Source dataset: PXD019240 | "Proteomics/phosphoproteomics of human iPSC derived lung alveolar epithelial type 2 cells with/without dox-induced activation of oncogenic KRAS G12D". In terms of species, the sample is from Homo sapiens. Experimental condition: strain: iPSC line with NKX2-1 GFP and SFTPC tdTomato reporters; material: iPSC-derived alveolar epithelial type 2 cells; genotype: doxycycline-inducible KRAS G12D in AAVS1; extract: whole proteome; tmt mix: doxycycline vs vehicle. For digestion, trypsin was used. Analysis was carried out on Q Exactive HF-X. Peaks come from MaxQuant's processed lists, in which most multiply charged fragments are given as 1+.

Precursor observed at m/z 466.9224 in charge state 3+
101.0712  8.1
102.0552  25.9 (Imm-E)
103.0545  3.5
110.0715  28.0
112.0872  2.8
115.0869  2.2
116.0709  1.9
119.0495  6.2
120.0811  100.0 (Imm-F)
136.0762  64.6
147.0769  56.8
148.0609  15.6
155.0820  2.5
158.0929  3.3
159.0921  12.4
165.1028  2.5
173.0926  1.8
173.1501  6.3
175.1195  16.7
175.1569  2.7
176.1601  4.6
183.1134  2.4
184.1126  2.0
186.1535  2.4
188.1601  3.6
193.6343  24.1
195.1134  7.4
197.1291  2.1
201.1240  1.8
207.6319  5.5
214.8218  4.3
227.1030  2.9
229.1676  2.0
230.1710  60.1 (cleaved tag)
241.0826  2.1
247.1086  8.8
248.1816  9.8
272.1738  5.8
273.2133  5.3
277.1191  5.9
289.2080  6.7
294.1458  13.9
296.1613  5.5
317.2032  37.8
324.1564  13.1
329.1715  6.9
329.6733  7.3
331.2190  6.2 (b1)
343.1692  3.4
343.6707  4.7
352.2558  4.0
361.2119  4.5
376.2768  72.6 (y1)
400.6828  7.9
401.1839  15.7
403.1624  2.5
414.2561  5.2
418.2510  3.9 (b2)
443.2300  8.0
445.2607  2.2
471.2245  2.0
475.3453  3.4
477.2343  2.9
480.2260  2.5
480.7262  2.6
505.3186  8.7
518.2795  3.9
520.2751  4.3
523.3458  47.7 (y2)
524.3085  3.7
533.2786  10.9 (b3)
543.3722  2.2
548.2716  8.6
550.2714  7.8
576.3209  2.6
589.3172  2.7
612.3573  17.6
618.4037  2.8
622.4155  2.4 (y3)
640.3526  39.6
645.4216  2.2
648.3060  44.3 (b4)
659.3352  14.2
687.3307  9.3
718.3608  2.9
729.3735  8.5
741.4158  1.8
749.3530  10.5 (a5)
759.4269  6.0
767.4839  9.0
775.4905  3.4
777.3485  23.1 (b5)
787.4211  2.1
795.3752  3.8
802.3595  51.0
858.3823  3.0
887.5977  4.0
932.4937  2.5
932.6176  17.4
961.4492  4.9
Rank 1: [TMT6plex]-TSDDEVFK[TMT6plex]
Estimated confidence: confident, 99%
Next best: none found
Elemental formula: C56[13C]8H101N11[15N]2O21 | Calculated monoisotopic mass: 1397.7444 Da | Intensity explained: 35% | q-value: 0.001 | Taxon: Homo sapiens | Observed mass: 1397.745 Da | Order taken from the database: none